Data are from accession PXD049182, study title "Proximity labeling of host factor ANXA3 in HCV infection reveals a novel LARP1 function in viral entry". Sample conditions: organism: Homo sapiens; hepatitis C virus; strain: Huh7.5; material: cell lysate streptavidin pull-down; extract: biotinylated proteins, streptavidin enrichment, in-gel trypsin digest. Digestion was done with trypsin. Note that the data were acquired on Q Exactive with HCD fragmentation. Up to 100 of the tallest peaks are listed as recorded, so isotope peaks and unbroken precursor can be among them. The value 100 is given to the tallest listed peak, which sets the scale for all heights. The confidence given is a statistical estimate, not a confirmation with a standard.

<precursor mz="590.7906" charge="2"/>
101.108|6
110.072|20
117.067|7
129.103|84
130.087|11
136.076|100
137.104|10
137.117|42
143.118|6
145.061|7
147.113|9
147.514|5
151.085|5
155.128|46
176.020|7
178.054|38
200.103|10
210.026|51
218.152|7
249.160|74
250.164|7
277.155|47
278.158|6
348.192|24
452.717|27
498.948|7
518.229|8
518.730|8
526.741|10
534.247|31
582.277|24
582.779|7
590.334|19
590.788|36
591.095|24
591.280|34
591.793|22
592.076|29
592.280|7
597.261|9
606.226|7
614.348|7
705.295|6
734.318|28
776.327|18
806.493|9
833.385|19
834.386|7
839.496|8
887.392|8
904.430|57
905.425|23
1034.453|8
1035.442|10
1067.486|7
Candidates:
1. LYAVHQEGNK with a sodium ion in place of a proton (+21.982 Da) (unlocalised) 90%
Annotated peaks: y1 (147.113) | y5 (597.261) | y6 (734.318) | y7 (833.385) | y8 (904.430) | y8++ (452.717) | y9 (1067.486) | y9++ (534.247) | b2 (277.155) | b3 (348.192) | y1-H2O (129.103) | y1-NH3 (130.087) | y8-NH3 (887.392) | a2 (249.160) | p-NH3++ (582.277) | p++ (590.788) | imm K (101.108) | imm H (110.072) | imm Y (136.076) | a2 iso1 (250.164) | b2 iso1 (278.158) | p-NH3++ iso1 (582.779) | y7 iso1 (834.386) | y8 iso1 (905.425)